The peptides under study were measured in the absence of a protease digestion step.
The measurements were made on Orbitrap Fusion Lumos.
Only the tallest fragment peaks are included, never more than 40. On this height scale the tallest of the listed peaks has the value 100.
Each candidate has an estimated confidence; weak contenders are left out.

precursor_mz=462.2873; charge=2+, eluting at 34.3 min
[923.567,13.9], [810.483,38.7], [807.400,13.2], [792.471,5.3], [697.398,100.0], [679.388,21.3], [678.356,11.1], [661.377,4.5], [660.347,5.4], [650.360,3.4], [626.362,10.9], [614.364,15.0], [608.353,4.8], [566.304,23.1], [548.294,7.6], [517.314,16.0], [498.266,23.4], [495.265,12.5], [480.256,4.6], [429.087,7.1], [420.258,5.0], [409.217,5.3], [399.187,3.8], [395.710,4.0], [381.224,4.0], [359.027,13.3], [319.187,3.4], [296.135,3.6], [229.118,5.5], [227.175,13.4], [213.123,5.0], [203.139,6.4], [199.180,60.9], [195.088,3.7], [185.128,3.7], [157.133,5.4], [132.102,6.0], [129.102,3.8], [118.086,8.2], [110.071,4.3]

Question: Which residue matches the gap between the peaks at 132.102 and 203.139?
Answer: The gap comes to 71.037. The residue that fits is alanine (A), residue mass 71.037.

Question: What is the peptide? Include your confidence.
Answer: LIAKHGTAL (confident, 99%)

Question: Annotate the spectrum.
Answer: 132.102 = y1+; 203.139 = y2+; 498.266 = y5+; 626.362 = y6+; 697.398 = y7+; 810.483 = y8+; 227.175 = b2+; 792.471 = b8+; 185.128 = y2-H2O+; 480.256 = y5-H2O+; 608.353 = y6-H2O+; 679.388 = y7-H2O+; 199.180 = a2+; 923.567 = precursor+; 195.088 = HG internal; 296.135 = HGT internal; 110.071 = H immonium

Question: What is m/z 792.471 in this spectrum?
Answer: The peak at m/z 792.471 belongs to b8+, i.e. the first 8 residues (LIAKHGTA), charge 1+.

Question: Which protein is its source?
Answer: Oxysterol-binding protein 1 (OSBP, P22059), residues 227 to 235.

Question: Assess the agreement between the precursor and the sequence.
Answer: 0.0 ppm, based on a calculated m/z of 462.2873.

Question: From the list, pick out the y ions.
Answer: y1, y2, y5, y6, y7 and y8.